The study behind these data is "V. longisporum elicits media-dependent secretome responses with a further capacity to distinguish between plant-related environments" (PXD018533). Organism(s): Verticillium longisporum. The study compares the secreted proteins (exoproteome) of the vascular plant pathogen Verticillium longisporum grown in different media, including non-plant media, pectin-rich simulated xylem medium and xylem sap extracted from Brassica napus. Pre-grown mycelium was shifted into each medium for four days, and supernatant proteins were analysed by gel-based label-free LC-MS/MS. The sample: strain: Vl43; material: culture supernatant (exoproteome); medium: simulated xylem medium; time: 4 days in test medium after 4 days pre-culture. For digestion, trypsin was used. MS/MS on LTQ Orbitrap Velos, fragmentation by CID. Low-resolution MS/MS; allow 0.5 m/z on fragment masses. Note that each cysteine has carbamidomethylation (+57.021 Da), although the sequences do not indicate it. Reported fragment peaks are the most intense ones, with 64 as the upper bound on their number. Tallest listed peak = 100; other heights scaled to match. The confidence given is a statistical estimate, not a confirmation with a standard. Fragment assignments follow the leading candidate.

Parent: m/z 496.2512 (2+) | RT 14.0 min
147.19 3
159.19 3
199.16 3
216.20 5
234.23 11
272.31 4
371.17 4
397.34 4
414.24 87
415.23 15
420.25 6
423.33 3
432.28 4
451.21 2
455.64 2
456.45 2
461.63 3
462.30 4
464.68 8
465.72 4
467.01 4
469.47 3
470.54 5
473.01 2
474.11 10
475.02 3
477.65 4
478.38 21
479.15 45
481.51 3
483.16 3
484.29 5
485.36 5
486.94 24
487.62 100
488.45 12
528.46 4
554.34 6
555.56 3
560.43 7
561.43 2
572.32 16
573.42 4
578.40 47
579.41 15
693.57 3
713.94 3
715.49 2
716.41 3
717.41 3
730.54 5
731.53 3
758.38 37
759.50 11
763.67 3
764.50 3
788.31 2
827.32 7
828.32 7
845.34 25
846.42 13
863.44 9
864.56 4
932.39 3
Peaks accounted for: precursor-H2O²⁺ = 487.62, b4 = 414.24, y5 = 578.40, b7 = 758.38, b8 = 845.34, b6 = 572.32, b4 M+1 = 415.23, y5 M+1 = 579.41, b8 M+1 = 846.42, b7 M+1 = 759.50, y2 = 234.23, b8-NH3 = 828.32, b8-H2O = 827.32, y3 = 420.25, b6-H2O = 554.34, y2-H2O = 216.20, b6 M+1 = 573.42, y1 = 147.19, immonium W = 159.19
ID: RAADGTWSK
Confidence: very strong, 99%
PTMs: none
Elemental formula: C42H66N14O14
Matched intensity: 62%
Bonds covered: 4 of 8
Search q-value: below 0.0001
Precursor neutral mass: 990.488 Da
Order not shown by the fragments: R1-D4, G5-T6